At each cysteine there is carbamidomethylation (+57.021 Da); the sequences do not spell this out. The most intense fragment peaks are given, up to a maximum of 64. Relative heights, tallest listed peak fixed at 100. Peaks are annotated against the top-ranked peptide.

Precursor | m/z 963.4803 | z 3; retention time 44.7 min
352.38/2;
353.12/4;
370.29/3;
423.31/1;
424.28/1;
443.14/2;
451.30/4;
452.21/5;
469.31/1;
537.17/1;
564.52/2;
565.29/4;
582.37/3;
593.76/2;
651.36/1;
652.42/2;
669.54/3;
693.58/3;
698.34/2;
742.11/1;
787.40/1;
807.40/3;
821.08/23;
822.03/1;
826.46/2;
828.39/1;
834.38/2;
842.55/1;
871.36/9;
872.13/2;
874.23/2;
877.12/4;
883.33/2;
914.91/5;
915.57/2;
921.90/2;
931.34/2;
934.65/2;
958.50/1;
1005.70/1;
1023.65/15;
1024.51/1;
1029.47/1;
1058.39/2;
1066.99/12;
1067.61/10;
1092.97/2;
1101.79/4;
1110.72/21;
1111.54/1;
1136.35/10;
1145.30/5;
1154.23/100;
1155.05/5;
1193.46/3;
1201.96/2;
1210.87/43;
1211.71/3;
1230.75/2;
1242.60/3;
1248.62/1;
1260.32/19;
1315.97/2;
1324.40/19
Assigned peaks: 693.58 -> y16 2+, 821.08 -> y19 2+ +PSA, 871.36 -> y20 2+ +T, 1023.65 -> y23 2+ +CGS, 1066.99 -> y24 2+ +S, 1110.72 -> y25 2+ +S, 1154.23 -> y26 2+ +S, 1210.87 -> y27 2+ +I, 1260.32 -> y28 2+ +V, 1324.40 -> y29 2+ +Q, 883.33 -> y29 3+, 370.29 -> b3 +QLQ, 582.37 -> b5 +VI, 669.54 -> b6 +S, 934.65 -> y22-H2O 2+, 353.12 -> b3-NH3, 451.30 -> b4-H2O, 452.21 -> b4-NH3, 826.46 -> b8-NH3
First choice: QLQVISSSCGSTPSASLGRGGGGSASGPGLR
Est. probability: 99%
Lower-ranked matches: none in contention
Modified residues: only the fixed ones
Elemental formula: C116H198N40O44S
Cleavages seen: 10 of 30
Organism: Rattus norvegicus
Measured neutral mass: 2887.419 Da
Residues the ladder does not order: Q1-L2, C9-S11, P13-A15, S16-R31

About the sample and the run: The study covers Mus musculus and Rattus norvegicus. Conditions of this sample: material: brain membrane fraction; treatment: affinity purification with anti-NRX1A; method: Orbitrap Elite, CID top10. Protease used: trypsin. Fragmentation technique: CID. Low-resolution MS/MS; allow 0.5 m/z on fragment masses.